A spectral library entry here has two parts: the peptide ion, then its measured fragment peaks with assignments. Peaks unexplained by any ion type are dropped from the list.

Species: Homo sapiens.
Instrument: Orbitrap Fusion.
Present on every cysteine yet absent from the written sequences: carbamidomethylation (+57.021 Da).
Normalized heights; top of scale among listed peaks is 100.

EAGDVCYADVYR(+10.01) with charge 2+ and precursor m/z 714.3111
> 956.40 100 <y7>
> 796.37 57 <y6>
> 355.12 38 <b4-H2O>
> 633.31 32 <y5>
> 1055.46 30 <y8>
> 447.25 26 <y3>
> 562.28 20 <y4>
> 1227.50 16 <y10>
> 173.09 15 <a2>
> 183.07 14 <b2-H2O>
> 348.19 13 <y2>
> 185.12 12 <y1>
> 136.07 10 <immonium Y>
> 296.11 9 <internal CY-CO>
> 939.39 9 <y7-NH3>
> 244.09 9 <internal AGD>
> 454.19 9 <b5-H2O>
> 373.13 7 <b4>
> 201.08 7 <b2>
> 1170.48 7 <y9>
> 472.19 5 <b5>
> 173.06 5 <internal GD>
> 324.10 5 <internal CY>
> 432.15 4 <internal GDVC>
> 133.04 4 <immonium C(cam)>
Estimated confidence: 99%

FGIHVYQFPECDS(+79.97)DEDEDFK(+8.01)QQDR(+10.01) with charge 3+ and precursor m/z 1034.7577
> 992.48 100 <b8>
> 554.30 82 <b5>
> 1006.88 74 <y16-H3PO4(2+)>
> 556.26 71 <y4>
> 455.23 70 <b4>
> 845.42 62 <b7>
> 839.43 56 <y6>
> 185.12 54 <y1>
> 526.31 49 <a5>
> 1002.08 46 <precursor-H3PO4(3+)>
> 427.24 43 <a4>
> 428.21 40 <y3>
> 692.37 37 <y5>
> 227.10 37 <internal PE>
> 1080.42 36 <y17-H3PO4(2+)>
> 1083.50 35 <y8>
> 954.45 34 <y7>
> 1198.52 30 <y9>
> 420.22 29 <y6(2+)>
> 717.36 29 <b6>
> 894.34 27 <y14-H3PO4(2+) 13C>
> 136.07 27 <immonium Y>
> 120.08 27 <immonium F>
> 237.13 26 <internal HV>
> 300.15 22 <y2>
> 756.31 22 <y12-H3PO4(2+)>
> 1225.96 22 <y19-H3PO4(2+)>
> 292.13 18 <internal YQ>
> 502.15 18 <internal PECD>
> 599.77 17 <y9(2+)>
> 209.14 17 <internal HV-CO>
> 533.25 17 <y8-H2O(2+)>
> 689.36 16 <a6>
> 840.42 16 <y6 13C>
> 664.29 16 <y10(2+)>
> 1327.55 16 <y10>
> 387.13 16 <internal PEC>
> 199.11 15 <internal PE-CO>
> 893.84 15 <y14-H3PO4(2+)>
> 539.24 15 <y4-NH3>
> 964.48 15 <a8>
> 528.25 15 <internal HVYQ>
> 721.81 14 <y11(2+)>
> 1626.65 14 <y13-H3PO4>
> 1309.56 13 <y10-H2O>
> 391.19 13 <internal VYQ>
> 1065.49 12 <y8-H2O>
> 439.19 12 <internal YQF>
> 1180.51 12 <y9-H2O>
> 538.25 12 <y4-H2O>
Estimated confidence: 99%

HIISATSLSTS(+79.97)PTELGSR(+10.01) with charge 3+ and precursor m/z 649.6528
> 769.40 100 <y7>
> 419.72 74 <y8-H3PO4(2+)>
> 692.37 72 <b7-H2O>
> 251.15 68 <b2>
> 223.15 68 <a2>
> 710.38 55 <b7>
> 442.26 50 <y4>
> 672.35 39 <y6>
> 329.18 39 <y3>
> 605.33 34 <b6-H2O>
> 571.31 30 <y5>
> 385.21 29 <y7(2+)>
> 364.23 28 <b3>
> 939.47 23 <y9-H3PO4>
> 346.69 23 <b7-H2O(2+)>
> 805.45 23 <b8-H2O>
> 1026.50 22 <y10-H3PO4>
> 623.35 22 <b6>
> 346.22 20 <b3-H2O>
> 522.30 19 <b5>
> 823.46 16 <b8>
> 451.27 15 <b4>
> 227.17 15 <internal II>
> 892.49 15 <b9-H2O>
> 910.50 15 <b9>
> 504.29 14 <b5-H2O>
> 673.34 14 <y6 13C>
> 936.39 13 <y8>
> 1124.48 13 <y10>
> 185.13 13 <y1>
> 199.18 12 <internal II-CO>
> 654.34 11 <y6-H2O>
> 403.23 10 <b8-H2O(2+)>
> 173.13 10 <internal IS-CO>
> 201.12 10 <internal IS>
> 433.25 10 <b4-H2O>
> 455.75 10 <b9(2+)>
> 171.11 9 <internal LG>
> 624.34 9 <b6 13C>
> 303.17 8 <b6-H2O(2+)>
> 252.15 8 <b2 13C>
> 1037.45 8 <y9>
Estimated confidence: 98%